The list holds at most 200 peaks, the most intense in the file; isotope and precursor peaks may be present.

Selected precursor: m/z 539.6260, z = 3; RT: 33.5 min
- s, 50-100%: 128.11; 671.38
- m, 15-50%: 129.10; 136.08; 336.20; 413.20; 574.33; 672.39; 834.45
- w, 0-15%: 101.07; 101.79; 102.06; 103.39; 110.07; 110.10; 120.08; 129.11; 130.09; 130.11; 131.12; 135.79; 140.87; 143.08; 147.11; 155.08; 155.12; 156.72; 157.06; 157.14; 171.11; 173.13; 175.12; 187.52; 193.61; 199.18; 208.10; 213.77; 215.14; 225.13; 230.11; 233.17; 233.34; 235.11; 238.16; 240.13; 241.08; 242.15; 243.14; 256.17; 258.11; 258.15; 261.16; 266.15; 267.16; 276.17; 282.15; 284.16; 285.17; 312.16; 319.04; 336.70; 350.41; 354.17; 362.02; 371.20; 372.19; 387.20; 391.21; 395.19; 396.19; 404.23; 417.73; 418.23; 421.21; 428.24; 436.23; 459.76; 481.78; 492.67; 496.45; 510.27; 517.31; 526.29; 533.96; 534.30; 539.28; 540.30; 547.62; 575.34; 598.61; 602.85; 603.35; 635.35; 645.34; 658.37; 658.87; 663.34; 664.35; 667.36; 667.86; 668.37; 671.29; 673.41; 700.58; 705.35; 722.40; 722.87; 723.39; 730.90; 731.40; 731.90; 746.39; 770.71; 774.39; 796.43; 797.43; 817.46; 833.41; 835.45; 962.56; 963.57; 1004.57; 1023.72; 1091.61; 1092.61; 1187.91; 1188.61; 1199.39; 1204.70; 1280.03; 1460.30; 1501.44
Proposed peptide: [Acetyl]-LQELEKYPGIQTR
Est. probability: 0.99
Alternatives: -
Modified residues: acetylation on the N-terminus
Bond coverage: 12 of 12
Protein match: Dehydrogenase/reductase SDR family member 6 (BDH2, Q9BUT1)
Residues: 43-55
Protein's organism: Homo sapiens
Precursor neutral mass: 1615.856 Da
Fragment matches: 671.38 -> y6 | 128.11 -> a1 | 336.20 -> y6 2+ | 136.08 -> imm. Y | 672.39 -> y6 iso1 | 574.33 -> y5 | 834.45 -> y7 | 413.20 -> b3 | 336.70 -> y6 2+ iso1 | 284.16 -> b2 | 667.36 -> y11 2+ | 240.13 -> internal EK-H2O | 404.23 -> y3 | 835.45 -> y7 iso1 | 667.86 -> y11 2+ iso1 | 266.15 -> b2-H2O | 722.87 -> y12-NH3 2+ | 731.40 -> y12 2+ | 215.14 -> internal EL-CO | 243.14 -> internal EL | 962.56 -> y8 | 175.12 -> y1 | 658.87 -> y11-H2O 2+ iso1 | 225.13 -> internal EL-H2O | 256.17 -> a2 | 101.07 -> imm. Q | 258.15 -> internal EK | 517.31 -> y4 | 658.37 -> y11-H2O 2+ | 526.29 -> b4 | 1092.61 -> y9 iso1 | 481.78 -> y8 2+ | 230.11 -> internal QT | 602.85 -> y10 2+ | 1091.61 -> y9 | 276.17 -> y2 | 102.06 -> imm. E | 242.15 -> internal IQ | 258.11 -> internal QE | 171.11 -> internal GI | 417.73 -> y7 2+ | 395.19 -> b3-H2O | 603.35 -> y10 2+ iso1 | 129.11 -> a1 iso1 | 533.96 -> p-NH3 3+ | 418.23 -> y7 2+ iso1 | 155.08 -> internal PG | 371.20 -> internal QEL | 285.17 -> b2 iso1 | 387.20 -> y3-NH3 | 193.61 -> y3-H2O 2+

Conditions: The specimen is from Homo sapiens. Digestion protease: trypsin. Fragmentation | HCD.